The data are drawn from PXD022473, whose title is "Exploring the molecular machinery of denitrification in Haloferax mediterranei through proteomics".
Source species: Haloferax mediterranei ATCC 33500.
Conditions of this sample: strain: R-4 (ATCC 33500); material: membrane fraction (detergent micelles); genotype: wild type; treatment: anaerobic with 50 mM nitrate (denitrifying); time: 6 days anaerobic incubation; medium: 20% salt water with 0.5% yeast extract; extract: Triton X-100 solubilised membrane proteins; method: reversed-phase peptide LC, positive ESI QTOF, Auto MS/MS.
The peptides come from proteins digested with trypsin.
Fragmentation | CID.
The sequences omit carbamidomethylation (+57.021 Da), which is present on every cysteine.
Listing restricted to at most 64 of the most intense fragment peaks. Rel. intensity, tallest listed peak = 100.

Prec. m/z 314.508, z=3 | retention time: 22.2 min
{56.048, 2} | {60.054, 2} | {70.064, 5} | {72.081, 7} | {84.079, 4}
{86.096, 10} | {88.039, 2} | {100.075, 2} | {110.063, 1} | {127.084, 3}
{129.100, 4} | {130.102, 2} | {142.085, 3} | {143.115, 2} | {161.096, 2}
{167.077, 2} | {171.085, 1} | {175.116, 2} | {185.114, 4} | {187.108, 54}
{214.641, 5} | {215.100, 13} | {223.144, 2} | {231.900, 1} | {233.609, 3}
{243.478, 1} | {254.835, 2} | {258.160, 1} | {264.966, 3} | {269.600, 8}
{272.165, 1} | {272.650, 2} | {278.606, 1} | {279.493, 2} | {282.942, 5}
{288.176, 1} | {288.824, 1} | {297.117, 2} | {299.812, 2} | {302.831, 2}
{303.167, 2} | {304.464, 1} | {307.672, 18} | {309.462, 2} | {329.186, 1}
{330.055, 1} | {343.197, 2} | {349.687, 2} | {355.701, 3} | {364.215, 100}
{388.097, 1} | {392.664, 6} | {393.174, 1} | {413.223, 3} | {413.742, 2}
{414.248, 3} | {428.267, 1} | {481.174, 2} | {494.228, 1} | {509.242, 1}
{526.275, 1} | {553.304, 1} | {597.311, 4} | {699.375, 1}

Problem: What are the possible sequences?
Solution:
* DVLADRPR	0.90

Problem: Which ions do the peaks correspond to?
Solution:
imm P	70.06
imm V	72.08
imm L/I	86.10
a_1	88.04
y_1	175.12
a_2	187.11
y_3²⁺	214.64
b_2	215.10
y_2	272.17
y_5²⁺	307.67
y_6-NH3²⁺	355.70
y_6²⁺	364.22
y_7²⁺	413.74
y_3	428.27
y_4-NH3	526.28
y_5-NH3	597.31

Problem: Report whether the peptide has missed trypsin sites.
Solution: Zero missed sites.